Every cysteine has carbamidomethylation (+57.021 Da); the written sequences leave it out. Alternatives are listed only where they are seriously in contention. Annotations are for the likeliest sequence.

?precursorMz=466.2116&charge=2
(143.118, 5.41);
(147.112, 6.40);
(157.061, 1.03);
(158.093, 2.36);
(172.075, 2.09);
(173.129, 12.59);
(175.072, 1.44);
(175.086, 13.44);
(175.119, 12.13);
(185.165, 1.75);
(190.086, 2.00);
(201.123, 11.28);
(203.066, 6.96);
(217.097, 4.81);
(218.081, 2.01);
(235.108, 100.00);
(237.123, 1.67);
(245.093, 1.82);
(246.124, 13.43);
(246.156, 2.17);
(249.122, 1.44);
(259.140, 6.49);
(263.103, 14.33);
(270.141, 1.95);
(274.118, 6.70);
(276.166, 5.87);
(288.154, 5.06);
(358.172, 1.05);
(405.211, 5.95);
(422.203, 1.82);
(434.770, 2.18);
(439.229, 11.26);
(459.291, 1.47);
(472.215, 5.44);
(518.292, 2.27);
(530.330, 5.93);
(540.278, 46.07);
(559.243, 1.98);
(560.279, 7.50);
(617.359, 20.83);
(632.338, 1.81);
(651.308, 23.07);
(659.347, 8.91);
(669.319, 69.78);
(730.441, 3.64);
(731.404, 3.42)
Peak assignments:
175.119	y(1)+
276.166	y(2)+
439.229	y(3)+
540.278	y(4)+
669.319	y(5)+
263.103	b(2)+
158.093	y(1)-NH3+
259.140	y(2)-NH3+
422.203	y(3)-NH3+
651.308	y(5)-H2O+
245.093	b(2)-H2O+
235.108	a(2)+
Plausible peptides:
  DFETYTR: 95%
Mods: none; Backbone bonds with an ion: 5 of 6; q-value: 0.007; Precursor neutral mass: 930.409 Da; Residues whose order the peaks leave open: D1-F2

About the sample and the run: The sample was obtained from Caenorhabditis elegans. The sample: material: whole worm lysate, RNA bait pulldown; time: gravid adult; medium: NGM plates with E. coli HB101. The proteins underwent trypsin digestion. The instrument was Q Exactive. Processing: isotope clusters collapsed and converted to charge 1; other peaks left as measured.